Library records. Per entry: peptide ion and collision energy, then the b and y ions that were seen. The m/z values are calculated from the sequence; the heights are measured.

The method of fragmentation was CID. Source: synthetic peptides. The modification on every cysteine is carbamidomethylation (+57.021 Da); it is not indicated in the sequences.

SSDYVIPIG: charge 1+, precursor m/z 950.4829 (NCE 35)
BEGIN PEAKS
- (286.176, 20) (y3)
- (399.260, 50) (y4)
- (453.162, 20) (b4)
- (552.230, 230) (b5)
- (665.314, 999) (b6)
- (762.367, 60) (b7)
- (776.419, 10) (y7)
- (875.451, 290) (b8)
END PEAKS

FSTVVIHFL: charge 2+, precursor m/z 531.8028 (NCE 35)
BEGIN PEAKS
- (235.108, 186) (b2)
- (279.170, 279) (y2)
- (336.155, 46) (b3)
- (392.721, 23) (b7^2)
- (414.753, 139) (y7^2)
- (416.229, 790) (y3)
- (435.224, 325) (b4)
- (458.269, 116) (y8^2)
- (466.255, 651) (b8^2)
- (628.382, 999) (y5)
- (647.376, 232) (b6)
- (727.450, 256) (y6)
- (784.435, 302) (b7)
- (828.498, 441) (y7)
- (915.530, 70) (y8)
- (931.504, 163) (b8)
END PEAKS

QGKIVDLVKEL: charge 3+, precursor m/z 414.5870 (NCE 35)
BEGIN PEAKS
- (244.658, 111) (y4^2)
- (263.671, 55) (b5^2)
- (301.200, 333) (y5^2)
- (321.184, 166) (b6^2)
- (358.713, 111) (y6^2)
- (377.727, 222) (b7^2)
- (389.239, 500) (y3)
- (488.308, 999) (y4)
- (526.335, 111) (b5)
- (555.830, 222) (b10^2)
- (557.348, 166) (y10^2)
- (601.392, 389) (y5)
- (716.419, 222) (y6)
END PEAKS

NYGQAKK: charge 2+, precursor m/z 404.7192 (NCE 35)
BEGIN PEAKS
- (147.113, 70) (y1)
- (275.208, 20) (y2)
- (278.114, 200) (b2)
- (335.135, 20) (b3)
- (346.245, 40) (y3)
- (347.698, 340) (y6^2)
- (463.194, 20) (b4)
- (474.303, 40) (y4)
- (531.325, 999) (y5)
- (534.231, 60) (b5)
- (662.326, 40) (b6)
- (694.388, 110) (y6)
END PEAKS

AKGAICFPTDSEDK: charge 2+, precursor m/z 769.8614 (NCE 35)
BEGIN PEAKS
- (257.161, 40) (b3)
- (262.140, 170) (y2)
- (328.198, 80) (b4)
- (374.694, 10) (b7^2)
- (391.182, 10) (y3)
- (396.175, 10) (y7^2)
- (423.221, 50) (b8^2)
- (441.282, 260) (b5)
- (473.744, 20) (b9^2)
- (478.214, 529) (y4)
- (531.258, 10) (b10^2)
- (549.724, 80) (y9^2)
- (574.774, 30) (b11^2)
- (593.241, 80) (y5)
- (601.313, 220) (b6)
- (606.266, 30) (y10^2)
- (639.295, 30) (b12^2)
- (641.785, 30) (y11^2)
- (670.295, 40) (y12^2)
- (694.289, 90) (y6)
- (696.809, 40) (b13^2)
- (734.343, 240) (y13^2)
- (748.381, 569) (b7)
- (791.342, 879) (y7)
- (845.434, 40) (b8)
- (938.410, 689) (y8)
- (946.482, 60) (b9)
- (1061.508, 619) (b10)
- (1098.441, 999) (y9)
- (1148.541, 30) (b11)
- (1211.525, 490) (y10)
- (1277.583, 220) (b12)
- (1282.562, 160) (y11)
- (1339.583, 769) (y12)
- (1392.610, 170) (b13)
END PEAKS

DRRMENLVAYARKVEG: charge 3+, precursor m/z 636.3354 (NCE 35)
BEGIN PEAKS
- (214.622, 42) (b3^2)
- (330.195, 83) (y6^2)
- (344.663, 250) (b5^2)
- (401.685, 208) (b6^2)
- (411.727, 167) (y7^2)
- (428.236, 83) (b3)
- (432.245, 125) (y4)
- (447.246, 167) (y8^2)
- (458.227, 291) (b7^2)
- (496.780, 83) (y9^2)
- (507.761, 458) (b8^2)
- (543.280, 916) (b9^2)
- (553.322, 208) (y10^2)
- (559.277, 666) (b4)
- (588.346, 167) (y5)
- (610.343, 125) (y11^2)
- (624.811, 999) (b10^2)
- (659.383, 208) (y6)
- (660.330, 208) (b11^2)
- (674.865, 83) (y12^2)
- (688.320, 83) (b5)
- (738.380, 125) (b12^2)
- (740.385, 208) (y13^2)
- (802.362, 125) (b6)
- (818.435, 250) (y14^2)
- (822.447, 416) (y7)
- (851.962, 125) (b14^2)
- (893.484, 791) (y8)
- (896.486, 83) (y15^2)
- (915.447, 83) (b7)
- (916.483, 83) (b15^2)
- (992.552, 291) (y9)
- (1105.636, 83) (y10)
- (1219.679, 125) (y11)
END PEAKS

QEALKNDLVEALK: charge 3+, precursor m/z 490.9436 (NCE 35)
BEGIN PEAKS
- (280.176, 77) (y5^2)
- (331.234, 77) (y3)
- (442.230, 77) (b4)
- (460.277, 538) (y4)
- (515.301, 154) (y9^2)
- (559.345, 999) (y5)
- (571.843, 77) (y10^2)
- (607.361, 384) (y11^2)
- (671.882, 77) (y12^2)
- (672.429, 230) (y6)
END PEAKS

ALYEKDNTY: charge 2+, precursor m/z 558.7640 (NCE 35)
BEGIN PEAKS
- (182.081, 100) (y1)
- (185.128, 150) (b2)
- (283.129, 40) (y2)
- (303.168, 60) (b5^2)
- (348.192, 100) (b3)
- (397.172, 50) (y3)
- (466.703, 699) (y7^2)
- (468.227, 110) (b8^2)
- (477.234, 100) (b4)
- (512.199, 20) (y4)
- (523.245, 60) (y8^2)
- (605.329, 20) (b5)
- (640.294, 180) (y5)
- (720.356, 20) (b6)
- (769.336, 290) (y6)
- (834.399, 70) (b7)
- (932.400, 999) (y7)
- (935.447, 400) (b8)
END PEAKS

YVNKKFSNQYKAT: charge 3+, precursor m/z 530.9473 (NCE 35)
BEGIN PEAKS
- (191.103, 40) (y2)
- (263.139, 170) (b2)
- (319.198, 30) (y3)
- (377.182, 60) (b3)
- (390.724, 30) (b6^2)
- (406.201, 10) (y7^2)
- (434.240, 20) (b7^2)
- (479.735, 60) (y8^2)
- (482.261, 210) (y4)
- (491.261, 759) (b8^2)
- (505.277, 50) (b4)
- (543.783, 50) (y9^2)
- (555.291, 40) (b9^2)
- (607.830, 120) (y10^2)
- (610.320, 50) (y5)
- (633.372, 80) (b5)
- (636.822, 130) (b10^2)
- (664.852, 999) (y11^2)
- (700.870, 669) (b11^2)
- (714.386, 200) (y12^2)
- (724.362, 40) (y6)
- (736.388, 599) (b12^2)
- (780.440, 30) (b6)
- (811.394, 50) (y7)
- (867.472, 20) (b7)
- (958.463, 30) (y8)
- (1086.558, 30) (y9)
- (1109.574, 10) (b9)
END PEAKS

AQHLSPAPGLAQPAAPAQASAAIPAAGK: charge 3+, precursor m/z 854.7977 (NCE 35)
BEGIN PEAKS
- (275.171, 40) (y3)
- (346.208, 20) (y4)
- (353.188, 90) (b7^2)
- (428.748, 10) (y10^2)
- (430.225, 40) (b9^2)
- (443.261, 420) (y5)
- (450.246, 30) (b4)
- (486.767, 80) (b10^2)
- (522.285, 40) (b11^2)
- (537.278, 40) (b5)
- (556.345, 110) (y6)
- (576.822, 190) (y13^2)
- (586.315, 240) (b12^2)
- (612.341, 120) (y14^2)
- (627.382, 160) (y7)
- (634.331, 20) (b6)
- (647.859, 10) (y15^2)
- (670.359, 140) (b14^2)
- (696.386, 749) (y16^2)
- (698.420, 100) (y8)
- (705.368, 639) (b7)
- (754.404, 50) (b16^2)
- (760.415, 60) (y17^2)
- (785.452, 210) (y9)
- (789.923, 160) (b17^2)
- (795.934, 50) (y18^2)
- (802.421, 20) (b8)
- (880.986, 70) (y20^2)
- (889.471, 150) (b19^2)
- (929.513, 200) (y21^2)
- (932.987, 60) (b20^2)
- (965.031, 20) (y22^2)
- (968.505, 170) (b21^2)
- (972.526, 170) (b10)
- (984.547, 90) (y11)
- (1004.024, 330) (b22^2)
- (1013.558, 30) (y23^2)
- (1043.563, 90) (b11)
- (1055.584, 60) (y12)
- (1057.074, 40) (y24^2)
- (1060.566, 999) (b23^2)
- (1109.092, 40) (b24^2)
- (1113.616, 30) (y25^2)
- (1144.611, 40) (b25^2)
- (1152.637, 649) (y13)
- (1171.622, 370) (b12)
- (1180.130, 90) (b26^2)
- (1182.145, 10) (y26^2)
- (1208.640, 20) (b27^2)
- (1223.674, 80) (y14)
- (1246.174, 20) (y27^2)
- (1294.711, 20) (y15)
- (1339.712, 40) (b14)
- (1391.764, 220) (y16)
- (1410.749, 170) (b15)
END PEAKS

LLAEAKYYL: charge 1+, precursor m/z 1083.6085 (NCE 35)
BEGIN PEAKS
- (427.255, 40) (b4)
- (498.292, 140) (b5)
- (586.324, 100) (y4)
- (626.387, 190) (b6)
- (657.361, 100) (y5)
- (786.403, 40) (y6)
- (789.451, 969) (b7)
- (857.440, 70) (y7)
- (952.514, 999) (b8)
- (970.524, 20) (y8)
END PEAKS

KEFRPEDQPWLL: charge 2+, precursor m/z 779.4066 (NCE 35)
BEGIN PEAKS
- (431.265, 10) (y3)
- (515.751, 20) (b8^2)
- (528.318, 70) (y4)
- (561.314, 70) (b4)
- (564.278, 30) (b9^2)
- (656.377, 110) (y5)
- (657.317, 260) (b10^2)
- (658.367, 20) (b5)
- (713.859, 999) (b11^2)
- (715.359, 20) (y11^2)
- (771.404, 30) (y6)
- (787.410, 30) (b6)
- (902.437, 280) (b7)
- (997.499, 50) (y8)
- (1030.495, 200) (b8)
- (1300.668, 30) (y10)
- (1313.627, 20) (b10)
- (1429.711, 30) (y11)
END PEAKS

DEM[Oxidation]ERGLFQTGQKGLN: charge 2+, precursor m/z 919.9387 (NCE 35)
BEGIN PEAKS
- (431.261, 86) (y4)
- (616.341, 86) (y6)
- (659.865, 86) (y12^2)
- (677.256, 86) (b5)
- (717.389, 143) (y7)
- (734.277, 57) (b6)
- (768.859, 57) (b13^2)
- (797.904, 428) (y14^2)
- (845.448, 171) (y8)
- (847.361, 342) (b7)
- (853.912, 999) (b15^2)
- (862.425, 799) (y15^2)
- (992.516, 86) (y9)
- (994.430, 285) (b8)
- (1105.600, 57) (y10)
- (1122.488, 342) (b9)
- (1162.621, 57) (y11)
- (1223.536, 200) (b10)
- (1280.558, 86) (b11)
- (1408.616, 257) (b12)
END PEAKS

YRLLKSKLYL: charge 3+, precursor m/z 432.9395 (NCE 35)
BEGIN PEAKS
- (132.102, 100) (y1)
- (295.165, 128) (y2)
- (312.192, 43) (y5^2)
- (320.172, 185) (b2)
- (337.721, 71) (b5^2)
- (376.239, 71) (y6^2)
- (381.237, 43) (b6^2)
- (408.249, 14) (y3)
- (445.285, 100) (b7^2)
- (489.323, 14) (y8^2)
- (501.827, 342) (b8^2)
- (536.344, 57) (y4)
- (546.340, 642) (b4)
- (567.374, 14) (y9^2)
- (583.358, 999) (b9^2)
- (623.376, 514) (y5)
- (674.435, 114) (b5)
- (751.471, 71) (y6)
- (889.562, 14) (b7)
END PEAKS